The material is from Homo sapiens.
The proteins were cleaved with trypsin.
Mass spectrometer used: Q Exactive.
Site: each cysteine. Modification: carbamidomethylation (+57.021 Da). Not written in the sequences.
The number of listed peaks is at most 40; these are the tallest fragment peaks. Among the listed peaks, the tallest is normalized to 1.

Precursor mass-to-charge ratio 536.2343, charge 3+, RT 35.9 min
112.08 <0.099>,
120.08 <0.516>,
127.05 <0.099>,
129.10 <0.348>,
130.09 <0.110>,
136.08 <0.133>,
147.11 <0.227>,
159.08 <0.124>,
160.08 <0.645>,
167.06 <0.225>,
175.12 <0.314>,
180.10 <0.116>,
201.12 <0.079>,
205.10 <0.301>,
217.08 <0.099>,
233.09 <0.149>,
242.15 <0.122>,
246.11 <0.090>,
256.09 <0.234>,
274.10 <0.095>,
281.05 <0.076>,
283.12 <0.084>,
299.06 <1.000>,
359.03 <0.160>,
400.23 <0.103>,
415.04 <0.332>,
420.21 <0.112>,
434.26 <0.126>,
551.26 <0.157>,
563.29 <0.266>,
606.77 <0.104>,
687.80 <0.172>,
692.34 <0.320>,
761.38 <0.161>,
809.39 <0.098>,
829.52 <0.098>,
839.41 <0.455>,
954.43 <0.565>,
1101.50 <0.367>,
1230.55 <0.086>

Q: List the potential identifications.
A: {"MTGSEFDFEEMKR": "confident, 99%"}

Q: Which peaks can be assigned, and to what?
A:
120.08  immonium F
159.08  internal-TG
175.12  y(1)+
205.10  a(2)+
217.08  internal-SE
233.09  b(2)+
246.11  internal-TGS
256.09  internal-GSE-H2O
274.10  internal-GSE
420.21  y(6)++
434.26  y(3)+
551.26  y(8)++
563.29  y(4)+
606.77  y(9)-H2O++
687.80  y(11)++
692.34  y(5)+
839.41  y(6)+
954.43  y(7)+
1101.50  y(8)+
1230.55  y(9)+

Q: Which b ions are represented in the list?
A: b2.